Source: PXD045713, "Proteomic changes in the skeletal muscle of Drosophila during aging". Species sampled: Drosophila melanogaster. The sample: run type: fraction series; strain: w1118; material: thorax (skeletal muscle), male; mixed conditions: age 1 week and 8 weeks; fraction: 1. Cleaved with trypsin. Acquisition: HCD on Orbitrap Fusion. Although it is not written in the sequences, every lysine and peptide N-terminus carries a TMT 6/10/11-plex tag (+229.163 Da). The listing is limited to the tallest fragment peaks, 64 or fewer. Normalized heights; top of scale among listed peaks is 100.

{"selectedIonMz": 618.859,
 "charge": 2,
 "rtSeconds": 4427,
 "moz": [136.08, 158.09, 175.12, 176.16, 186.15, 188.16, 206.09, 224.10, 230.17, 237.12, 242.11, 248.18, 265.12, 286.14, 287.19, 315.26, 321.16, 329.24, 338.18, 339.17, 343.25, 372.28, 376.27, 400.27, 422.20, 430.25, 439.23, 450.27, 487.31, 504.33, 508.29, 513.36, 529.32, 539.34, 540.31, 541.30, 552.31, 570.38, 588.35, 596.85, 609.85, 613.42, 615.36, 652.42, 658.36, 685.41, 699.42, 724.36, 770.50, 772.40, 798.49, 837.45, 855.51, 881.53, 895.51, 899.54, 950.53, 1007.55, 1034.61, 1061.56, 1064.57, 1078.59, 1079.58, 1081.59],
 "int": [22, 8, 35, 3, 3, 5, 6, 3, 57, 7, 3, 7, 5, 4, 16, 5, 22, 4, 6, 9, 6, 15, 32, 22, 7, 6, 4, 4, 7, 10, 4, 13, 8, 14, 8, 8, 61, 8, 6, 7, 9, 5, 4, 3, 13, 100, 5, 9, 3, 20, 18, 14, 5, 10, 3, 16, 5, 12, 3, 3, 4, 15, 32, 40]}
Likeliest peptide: GILGDITYR 99%
Molecular formula: C53[13C]4H94N13[15N]O16; Share of listed intensity explained: 60%; Backbone bonds with an ion: 8 of 8; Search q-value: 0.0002; Measured neutral mass: 1235.703 Da
Peaks accounted for: b5 (685.41), y4 (552.31), tag ion (230.17), y1 (175.12), y2-NH3 (321.16), Y immonium (136.08), b2 (400.27), b6 (798.49), b1 (287.19), b7 (899.54), a2 (372.28), y7 (837.45), b3 (513.36), b7-H2O (881.53), precursor-H2O^2+ (609.85), y6 (724.36), b4 (570.38), y1-NH3 (158.09), y3-NH3 (422.20), int(TY-CO) (237.12), y2 (338.18), y8 (950.53), int(TY) (265.12), y3 (439.23), int(LGD) (286.14), a6 (770.50)